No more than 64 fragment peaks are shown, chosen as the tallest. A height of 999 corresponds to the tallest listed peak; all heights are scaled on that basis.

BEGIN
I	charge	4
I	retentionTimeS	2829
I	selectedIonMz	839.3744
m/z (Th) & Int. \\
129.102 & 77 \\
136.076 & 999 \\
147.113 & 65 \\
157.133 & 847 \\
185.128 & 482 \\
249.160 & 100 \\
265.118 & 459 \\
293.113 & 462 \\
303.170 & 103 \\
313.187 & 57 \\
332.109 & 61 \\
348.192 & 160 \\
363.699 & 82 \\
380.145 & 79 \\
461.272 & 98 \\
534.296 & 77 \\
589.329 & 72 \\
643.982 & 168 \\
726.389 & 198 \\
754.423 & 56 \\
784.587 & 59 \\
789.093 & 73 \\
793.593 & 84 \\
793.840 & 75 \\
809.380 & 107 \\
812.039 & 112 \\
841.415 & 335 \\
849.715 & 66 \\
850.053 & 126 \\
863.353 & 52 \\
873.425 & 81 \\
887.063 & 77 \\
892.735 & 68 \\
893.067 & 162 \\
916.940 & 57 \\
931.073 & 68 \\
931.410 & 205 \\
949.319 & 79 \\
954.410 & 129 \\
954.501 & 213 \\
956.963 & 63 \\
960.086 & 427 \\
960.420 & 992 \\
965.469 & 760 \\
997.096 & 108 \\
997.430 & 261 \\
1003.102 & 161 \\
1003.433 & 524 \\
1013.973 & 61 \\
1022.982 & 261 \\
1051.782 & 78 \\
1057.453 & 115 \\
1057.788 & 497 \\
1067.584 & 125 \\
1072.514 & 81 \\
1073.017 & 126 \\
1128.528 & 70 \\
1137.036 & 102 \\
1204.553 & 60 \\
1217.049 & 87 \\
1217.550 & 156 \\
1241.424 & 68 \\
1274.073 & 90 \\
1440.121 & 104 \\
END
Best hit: ALYESDENC(+57.02)EVDPSKC(+57.02)SSSELIDHQSNLK - near certain, 99%
Mods: carbamidomethylation on C9 and carbamidomethylation on C16
Molecular formula: C137H216N38O56S2
Calculated mass: 3353.4664 Da
Matched intensity: 82%
Backbone bonds with an ion: 21 of 28
Stretches of unproven order: A1-L2, C16-E20, S26-L28
Annotated peaks: {"y1-H2O": 129.102, "imm Y": 136.076, "y1": 147.113, "a2": 157.133, "b2": 185.128, "internal YE-CO": 265.118, "internal YE": 293.113, "internal PSK": 313.187, "internal ESD": 332.109, "b3": 348.192, "y6 2+": 363.699, "internal YES": 380.145, "y4": 461.272, "y9 2+": 534.296, "y5": 589.329, "y17 3+": 643.982, "y6": 726.389, "y14 2+": 809.380, "y7": 841.415, "y22 3+": 849.715, "y22 3+ M+1": 850.053, "y15 2+": 873.425, "y23 3+": 892.735, "y23 3+ M+1": 893.067, "y16 2+": 916.940, "y24 3+": 931.073, "y24 3+ M+1": 931.410, "y8": 954.501, "y17-NH3 2+": 956.963, "y25 3+": 960.086, "y25 3+ M+1": 960.420, "y17 2+": 965.469, "y26 3+": 1003.102, "y26 3+ M+1": 1003.433, "y18-H2O 2+": 1013.973, "y18 2+": 1022.982, "y27 3+": 1057.453, "y9": 1067.584, "y19 2+": 1072.514, "y19 2+ M+1": 1073.017, "y20-NH3 2+": 1128.528, "y20 2+": 1137.036, "y21 2+": 1217.049, "y21 2+ M+1": 1217.550, "y22 2+": 1274.073}

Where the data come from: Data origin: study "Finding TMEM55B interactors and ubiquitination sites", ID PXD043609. The sample originates from Homo sapiens. Experimental condition: strain: U2OS; material: cells; genotype: overexpression of TMEM55B-GFP; extract: GFP immunoprecipitation, gel bands. For digestion, trypsin was used. Spectra from Orbitrap Fusion Lumos, fragmentation method HCD.